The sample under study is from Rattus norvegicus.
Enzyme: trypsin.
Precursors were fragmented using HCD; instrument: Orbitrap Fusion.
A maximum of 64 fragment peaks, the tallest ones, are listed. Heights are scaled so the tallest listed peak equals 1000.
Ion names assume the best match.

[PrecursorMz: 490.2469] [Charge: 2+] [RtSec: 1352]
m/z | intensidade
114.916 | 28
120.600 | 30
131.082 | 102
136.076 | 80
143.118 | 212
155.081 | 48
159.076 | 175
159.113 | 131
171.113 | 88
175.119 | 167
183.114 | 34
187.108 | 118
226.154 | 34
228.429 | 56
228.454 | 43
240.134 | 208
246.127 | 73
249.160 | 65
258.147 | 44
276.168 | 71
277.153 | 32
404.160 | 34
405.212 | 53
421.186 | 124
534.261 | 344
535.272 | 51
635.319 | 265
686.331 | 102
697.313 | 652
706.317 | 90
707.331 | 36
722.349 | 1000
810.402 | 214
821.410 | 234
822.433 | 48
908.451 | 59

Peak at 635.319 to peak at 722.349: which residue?
The peaks are 87.030 apart, matching serine (S) with residue mass 87.032.

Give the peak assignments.
175.12	y1
421.19	y3
635.32	y5
722.35	y6
908.45	y8
159.08	b2
258.15	b3
404.16	y3-NH3
240.13	b3-H2O
131.08	a2
159.11	int. SV-CO
187.11	int. SV

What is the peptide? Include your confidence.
{"ASVSTIMDR": "very strong"}

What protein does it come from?
Aminopeptidase N (Anpep, P15684), residues 534 to 542.

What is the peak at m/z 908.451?
m/z 908.451 is assigned as y8, that is, the last 8 residues (SVSTIMDR), charge 1+.

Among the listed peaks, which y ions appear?
y1, y3, y5, y6 and y8.

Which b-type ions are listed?
b2 and b3.